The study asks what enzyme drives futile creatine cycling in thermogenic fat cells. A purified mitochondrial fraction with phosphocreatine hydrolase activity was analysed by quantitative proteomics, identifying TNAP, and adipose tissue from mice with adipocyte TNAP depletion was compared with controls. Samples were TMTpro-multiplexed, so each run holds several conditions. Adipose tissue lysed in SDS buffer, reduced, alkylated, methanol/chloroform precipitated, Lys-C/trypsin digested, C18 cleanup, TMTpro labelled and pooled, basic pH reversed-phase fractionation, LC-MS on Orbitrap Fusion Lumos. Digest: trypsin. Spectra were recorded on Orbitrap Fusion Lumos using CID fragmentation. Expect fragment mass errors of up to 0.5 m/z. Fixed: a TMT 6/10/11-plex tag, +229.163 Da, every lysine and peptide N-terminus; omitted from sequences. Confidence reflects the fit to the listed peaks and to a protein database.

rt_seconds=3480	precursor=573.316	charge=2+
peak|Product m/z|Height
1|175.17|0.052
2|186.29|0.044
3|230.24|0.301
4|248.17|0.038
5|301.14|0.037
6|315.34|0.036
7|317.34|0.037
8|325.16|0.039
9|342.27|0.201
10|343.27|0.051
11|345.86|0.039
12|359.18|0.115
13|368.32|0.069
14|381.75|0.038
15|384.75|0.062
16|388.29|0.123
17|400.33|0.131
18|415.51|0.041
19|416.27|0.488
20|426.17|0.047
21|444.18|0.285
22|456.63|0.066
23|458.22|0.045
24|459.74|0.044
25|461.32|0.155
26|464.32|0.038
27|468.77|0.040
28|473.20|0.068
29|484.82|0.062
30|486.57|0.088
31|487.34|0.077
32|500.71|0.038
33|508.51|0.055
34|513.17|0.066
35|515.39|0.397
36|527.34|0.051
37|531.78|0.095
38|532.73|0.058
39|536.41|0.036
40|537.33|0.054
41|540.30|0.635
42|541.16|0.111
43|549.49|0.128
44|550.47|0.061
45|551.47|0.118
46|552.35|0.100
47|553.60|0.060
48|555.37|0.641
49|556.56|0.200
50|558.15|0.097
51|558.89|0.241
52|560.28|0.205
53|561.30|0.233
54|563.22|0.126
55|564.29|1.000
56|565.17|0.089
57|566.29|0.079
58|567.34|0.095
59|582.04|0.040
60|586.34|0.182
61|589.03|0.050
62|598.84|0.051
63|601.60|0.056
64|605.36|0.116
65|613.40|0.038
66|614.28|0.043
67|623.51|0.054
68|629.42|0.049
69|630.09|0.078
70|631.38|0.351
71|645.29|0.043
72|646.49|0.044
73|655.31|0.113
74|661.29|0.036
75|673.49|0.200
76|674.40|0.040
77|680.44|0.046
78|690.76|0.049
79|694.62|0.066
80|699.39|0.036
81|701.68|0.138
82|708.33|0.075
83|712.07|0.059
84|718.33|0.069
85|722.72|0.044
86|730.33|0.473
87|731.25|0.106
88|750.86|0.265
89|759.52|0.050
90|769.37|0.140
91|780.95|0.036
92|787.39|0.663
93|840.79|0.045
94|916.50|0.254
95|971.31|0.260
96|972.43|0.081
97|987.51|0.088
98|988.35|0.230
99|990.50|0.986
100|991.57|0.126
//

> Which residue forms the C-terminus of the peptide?
R (arginine).

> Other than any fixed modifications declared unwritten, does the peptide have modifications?
None to report.

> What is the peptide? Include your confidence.
* WVASNPSR, 99%

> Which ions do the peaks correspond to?
| m/z | ion |
|---|---|
| 175.17 | y1+ |
| 359.18 | y3+ |
| 473.20 | y4+ |
| 560.28 | y5+ |
| 631.38 | y6+ |
| 730.33 | y7+ |
| 416.27 | b1+ |
| 515.39 | b2+ |
| 586.34 | b3+ |
| 673.49 | b4+ |
| 787.39 | b5+ |
| 342.27 | y3-NH3+ |
| 613.40 | y6-H2O+ |
| 614.28 | y6-NH3+ |
| 655.31 | b4-H2O+ |
| 769.37 | b5-H2O+ |
| 388.29 | a1+ |
| 564.29 | prec-H2O++ |
| 674.40 | b4+ isotope |
| 731.25 | y7+ isotope |

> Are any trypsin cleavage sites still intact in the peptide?
No.

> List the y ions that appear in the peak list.
y1, y3, y4, y5, y6 and y7.

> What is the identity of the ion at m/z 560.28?
m/z: 560.28 | Ion: y5+ | Description: the last 5 residues (SNPSR), charge 1+

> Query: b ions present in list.
b1, b2, b3, b4 and b5.